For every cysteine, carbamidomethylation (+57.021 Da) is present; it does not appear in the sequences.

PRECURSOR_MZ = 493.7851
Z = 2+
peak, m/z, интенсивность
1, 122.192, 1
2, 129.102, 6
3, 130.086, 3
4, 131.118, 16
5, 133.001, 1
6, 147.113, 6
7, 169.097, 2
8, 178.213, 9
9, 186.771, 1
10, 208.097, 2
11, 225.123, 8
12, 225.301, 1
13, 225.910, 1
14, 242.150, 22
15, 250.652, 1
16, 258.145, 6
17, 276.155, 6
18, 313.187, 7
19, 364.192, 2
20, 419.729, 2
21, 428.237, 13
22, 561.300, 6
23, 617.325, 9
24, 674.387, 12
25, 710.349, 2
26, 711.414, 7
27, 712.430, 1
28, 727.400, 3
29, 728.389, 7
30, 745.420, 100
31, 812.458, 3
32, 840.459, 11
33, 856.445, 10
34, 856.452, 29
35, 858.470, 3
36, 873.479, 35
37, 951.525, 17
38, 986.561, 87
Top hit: LQALREEK (almost certain)
PTMs: none | Chemical formula: C42H75N13O14 | Theoretical neutral mass: 985.5556 Da | Error: +0.0 ppm | Intensity explained: 81% | Cleavages seen: 6 of 7 | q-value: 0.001
Fragment matches:
mz,ion
147.11,y(1)
276.16,y(2)
561.30,y(4)
674.39,y(5)
745.42,y(6)
873.48,y(7)
242.15,b(2)
313.19,b(3)
711.41,b(6)
840.46,b(7)
129.10,y(1)-18
130.09,y(1)-17
258.15,y(2)-18
728.39,y(6)-17
856.45,y(7)-17
428.24,y(7)-18^2
225.12,b(2)-17
812.46,a(7)
986.56,precursor

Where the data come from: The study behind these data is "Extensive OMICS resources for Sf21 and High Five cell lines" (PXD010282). The study covers Spodoptera frugiperda and Trichoplusia ni. The sample: strain: High Five; material: cells; extract: tryptic peptides, high pH reversed-phase prefractionated; method: MaxQuant Andromeda peak list, HCD FTMS. The peptides come from proteins digested with trypsin. Where isotope peaks gave a fragment's charge, it was converted to its singly charged m/z.